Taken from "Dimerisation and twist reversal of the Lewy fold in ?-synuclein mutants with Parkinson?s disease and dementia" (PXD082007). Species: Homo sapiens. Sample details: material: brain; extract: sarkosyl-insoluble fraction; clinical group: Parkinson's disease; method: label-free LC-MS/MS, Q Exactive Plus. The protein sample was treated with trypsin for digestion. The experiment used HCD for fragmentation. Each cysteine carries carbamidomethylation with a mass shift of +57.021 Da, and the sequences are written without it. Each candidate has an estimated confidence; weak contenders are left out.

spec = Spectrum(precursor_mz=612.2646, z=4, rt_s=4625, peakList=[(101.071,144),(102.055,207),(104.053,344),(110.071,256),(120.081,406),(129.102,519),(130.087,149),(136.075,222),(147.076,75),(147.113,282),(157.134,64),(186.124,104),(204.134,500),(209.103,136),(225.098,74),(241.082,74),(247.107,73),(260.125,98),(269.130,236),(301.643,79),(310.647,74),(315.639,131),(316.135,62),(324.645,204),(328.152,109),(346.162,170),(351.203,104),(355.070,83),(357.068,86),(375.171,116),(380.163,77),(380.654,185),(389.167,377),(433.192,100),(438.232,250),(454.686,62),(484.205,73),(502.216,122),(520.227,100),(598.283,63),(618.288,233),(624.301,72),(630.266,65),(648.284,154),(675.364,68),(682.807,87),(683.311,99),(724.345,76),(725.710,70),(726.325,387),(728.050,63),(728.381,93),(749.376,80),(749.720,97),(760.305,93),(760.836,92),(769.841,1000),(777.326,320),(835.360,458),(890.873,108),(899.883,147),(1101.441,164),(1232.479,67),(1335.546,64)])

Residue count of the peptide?
Number of residues: 21.

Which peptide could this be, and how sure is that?
AHHSSQEMSSEYREYADSFGK (confidence 99%)

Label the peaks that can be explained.
imm(Q) at 101.071 | imm(E) at 102.055 | imm(M) at 104.053 | imm(H) at 110.071 | imm(F) at 120.081 | y1-H2O at 129.102 | y1-NH3 at 130.087 | imm(Y) at 136.075 | y1 at 147.113 | y2-H2O at 186.124 | y2 at 204.134 | b2 at 209.103 | int. HS at 225.098 | b6-H2O++ at 315.639 | b6-NH3++ at 316.135 | b6++ at 324.645 | b3-H2O at 328.152 | b3 at 346.162 | y3 at 351.203 | b7-H2O++ at 380.163 | b7-NH3++ at 380.654 | b7++ at 389.167 | b4 at 433.192 | y4 at 438.232 | b8++ at 454.686 | b5-H2O at 502.216 | b5 at 520.227 | y10++ at 618.288 | y6 at 624.301 | b6 at 648.284 | y11++ at 682.807 | y11++ 13C at 683.311 | y12++ at 726.325 | b7-NH3 at 760.305 | y13-H2O++ at 760.836 | y13++ at 769.841 | b7 at 777.326 | y14++ at 835.360 | y15-H2O++ at 890.873 | y15++ at 899.883

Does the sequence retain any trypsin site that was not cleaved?
The enzyme failed to cut after R13, giving a count of 1.

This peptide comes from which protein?
Ethanolamine-phosphate cytidylyltransferase (PCYT2, Q99447), residues 159 to 179.

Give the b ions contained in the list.
b2, b3, b4, b5, b6, b7 and b8.